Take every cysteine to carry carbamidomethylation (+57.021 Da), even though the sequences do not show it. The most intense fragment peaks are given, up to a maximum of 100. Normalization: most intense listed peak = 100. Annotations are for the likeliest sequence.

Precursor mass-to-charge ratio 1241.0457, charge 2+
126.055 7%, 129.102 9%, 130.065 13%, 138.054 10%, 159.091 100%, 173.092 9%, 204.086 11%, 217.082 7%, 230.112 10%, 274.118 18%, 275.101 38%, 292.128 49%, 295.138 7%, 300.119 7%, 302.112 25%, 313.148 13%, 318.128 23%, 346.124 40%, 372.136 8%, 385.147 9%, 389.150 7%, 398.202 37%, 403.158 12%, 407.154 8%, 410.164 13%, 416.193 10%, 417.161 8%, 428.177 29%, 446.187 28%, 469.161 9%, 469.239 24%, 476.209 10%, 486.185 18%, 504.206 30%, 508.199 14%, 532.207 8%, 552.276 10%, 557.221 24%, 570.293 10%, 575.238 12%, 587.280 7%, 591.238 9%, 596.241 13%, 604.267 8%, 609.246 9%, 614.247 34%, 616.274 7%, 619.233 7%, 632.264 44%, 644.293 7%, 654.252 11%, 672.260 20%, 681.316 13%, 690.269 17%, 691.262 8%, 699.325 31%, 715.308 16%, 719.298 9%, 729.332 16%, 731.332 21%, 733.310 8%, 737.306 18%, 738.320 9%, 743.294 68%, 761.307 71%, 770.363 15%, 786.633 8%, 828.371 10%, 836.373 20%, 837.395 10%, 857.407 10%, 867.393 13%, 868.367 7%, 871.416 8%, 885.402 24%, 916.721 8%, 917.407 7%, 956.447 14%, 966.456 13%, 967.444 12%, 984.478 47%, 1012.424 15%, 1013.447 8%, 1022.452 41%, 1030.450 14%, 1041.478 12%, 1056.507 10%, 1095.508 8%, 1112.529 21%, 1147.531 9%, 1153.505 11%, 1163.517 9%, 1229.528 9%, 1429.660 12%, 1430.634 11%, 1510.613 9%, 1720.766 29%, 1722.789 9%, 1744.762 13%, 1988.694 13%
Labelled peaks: y2 +WS (292.13); y3 +D (407.15); y4 +T (508.20); y5 +T (609.25); y7 +GA (737.31); y8 +V (836.37); y9 +W (1022.45); y16 (1720.77); b3 +TED (346.12); b4 +W (532.21); b5 +S (619.23); b6 +A (690.27); b7 +A (761.31); b10 +PTA (1030.45); b12 +QA (1229.53); b16 (1744.76); y2-H2O (274.12); y3-H2O (389.15); y5-H2O (591.24); y7-H2O (719.30); b6-H2O (672.26); b7-H2O (743.29); b10-H2O (1012.42); a3 (318.13); a4 (504.21); a7 (733.31); SAA internal (230.11); TDW-H2O internal (385.15); PTAQ internal (398.20); TDW internal (403.16); WSAA internal (416.19); PTAQA internal (469.24); immonium W (159.09)
Plausible peptides: {"TEDWSAAPTAQATEWVGATTDWS": "near certain, 99%"}
Monoisotopic mass: 2480.0768 Da
Mass error: +0.0 ppm
Matched intensity: 46%
Precursor neutral mass: 2480.077 Da

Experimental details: Species listed for the study: Homo sapiens and Mus musculus. Islet or cell lysis in guanidine HCl, organic solvent precipitation, Oasis PRiME HLB µElution SPE, reduction and alkylation of lysates; nano LC-ESI positive on Q Exactive Plus, top-10 DDA plus targeted product ion scans; PEAKS search. Prep note: protease digestion skipped.